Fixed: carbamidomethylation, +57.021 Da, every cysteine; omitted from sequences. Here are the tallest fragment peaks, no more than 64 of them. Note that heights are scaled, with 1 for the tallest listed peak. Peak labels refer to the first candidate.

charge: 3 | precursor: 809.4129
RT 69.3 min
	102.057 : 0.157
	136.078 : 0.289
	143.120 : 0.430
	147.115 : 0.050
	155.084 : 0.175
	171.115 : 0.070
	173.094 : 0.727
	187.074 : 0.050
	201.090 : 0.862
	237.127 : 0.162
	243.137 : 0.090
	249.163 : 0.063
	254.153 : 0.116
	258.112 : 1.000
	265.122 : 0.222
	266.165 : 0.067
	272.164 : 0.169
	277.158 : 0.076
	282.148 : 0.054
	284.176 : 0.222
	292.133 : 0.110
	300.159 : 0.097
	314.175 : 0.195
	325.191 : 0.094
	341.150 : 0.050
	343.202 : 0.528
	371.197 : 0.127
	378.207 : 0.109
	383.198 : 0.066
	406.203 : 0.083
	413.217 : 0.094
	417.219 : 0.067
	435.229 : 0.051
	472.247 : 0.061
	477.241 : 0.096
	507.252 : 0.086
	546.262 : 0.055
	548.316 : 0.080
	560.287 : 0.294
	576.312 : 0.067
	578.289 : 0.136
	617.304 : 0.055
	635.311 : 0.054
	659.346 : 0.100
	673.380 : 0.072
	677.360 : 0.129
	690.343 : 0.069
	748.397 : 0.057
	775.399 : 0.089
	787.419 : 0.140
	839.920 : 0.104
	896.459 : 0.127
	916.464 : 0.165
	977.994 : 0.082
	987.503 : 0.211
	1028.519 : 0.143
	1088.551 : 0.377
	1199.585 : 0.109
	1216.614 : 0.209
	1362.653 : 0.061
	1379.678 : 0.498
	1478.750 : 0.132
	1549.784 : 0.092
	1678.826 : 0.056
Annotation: y1 = 147.115, y2 = 284.176, y3 = 413.217, y4 = 560.287, y5 = 673.380, y6 = 787.419, y7 = 916.464, y8 = 987.503, y9 = 1088.551, y10 = 1216.614, y11 = 1379.678, y11++ = 690.343, y12 = 1478.750, y13 = 1549.784, y13++ = 775.399, y14 = 1678.826, y14++ = 839.920, y15++ = 896.459, y16++ = 977.994, y17++ = 1028.519, b2 = 201.090, b3 = 258.112, b4 = 371.197, b5 = 472.247, b6 = 635.311, b7 = 748.397, y2-H2O = 266.165, y10-NH3 = 1199.585, y11-NH3 = 1362.653, b6-H2O = 617.304, a2 = 173.094, a4 = 343.202, int. GI-CO = 143.120, int. GI = 171.115, int. EG = 187.074, int. TY-CO = 237.127, int. LE = 243.137, int. YL-CO = 249.163, int. GIT-H2O = 254.153, int. TY = 265.122, int. GIT = 272.164, int. YL = 277.158, int. EGI-H2O = 282.148, int. YQ = 292.133, int. EGI = 300.159, int. LEA = 314.175, int. ITY = 378.207, int. YLE = 406.203, int. GITY = 435.229, int. YLEA = 477.241, int. TYLE = 507.252, immonium E = 102.057, immonium Y = 136.078
Candidates, best first:
1) AEGITYLEAVYQTAENIFEHK, probability 0.99
Modified residues: none
Calculated monoisotopic mass: 2425.1802 Da
Precursor mass error: +15.1 ppm
Explained intensity: 90%
Measured neutral mass: 2425.217 Da

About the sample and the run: Recorded for this sample: material: bacterial cells; medium: meat simulation medium; time: exponential growth phase. Protein digestion was performed with trypsin. Fragmentation: HCD; instrument: Q Exactive HF-X.